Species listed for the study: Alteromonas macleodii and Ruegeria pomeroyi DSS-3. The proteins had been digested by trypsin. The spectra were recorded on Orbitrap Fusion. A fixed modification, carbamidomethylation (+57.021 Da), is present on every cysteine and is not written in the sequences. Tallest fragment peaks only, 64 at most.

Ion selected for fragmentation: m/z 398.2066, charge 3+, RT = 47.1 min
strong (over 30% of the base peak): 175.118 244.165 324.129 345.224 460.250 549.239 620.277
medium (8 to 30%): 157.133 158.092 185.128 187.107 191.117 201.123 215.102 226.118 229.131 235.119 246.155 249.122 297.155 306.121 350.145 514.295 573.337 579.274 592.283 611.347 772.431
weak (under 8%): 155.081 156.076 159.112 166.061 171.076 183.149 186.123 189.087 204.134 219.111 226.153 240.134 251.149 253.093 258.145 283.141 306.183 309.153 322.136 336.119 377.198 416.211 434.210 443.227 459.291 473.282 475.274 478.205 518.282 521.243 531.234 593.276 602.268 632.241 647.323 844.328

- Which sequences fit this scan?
  ADHPGAAIDVAR 99%

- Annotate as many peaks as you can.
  {"y1": 175.118, "y2": 246.155, "y3": 345.224, "y4": 460.250, "y5": 573.337, "y8": 772.431, "b3": 324.129, "b5": 478.205, "b6": 549.239, "b7": 620.277, "y1-NH3": 158.092, "y2-NH3": 229.131, "y4-NH3": 443.227, "b3-H2O": 306.121, "b6-H2O": 531.234, "b7-H2O": 602.268, "a6": 521.243, "a7": 592.283, "internal PG": 155.081, "internal AI-CO": 157.133, "internal AI": 185.128, "internal DV-CO": 187.107, "internal DV": 215.102, "internal PGA": 226.118, "internal HP": 235.119, "internal DH": 253.093, "internal PGAA": 297.155, "internal DHP": 350.145}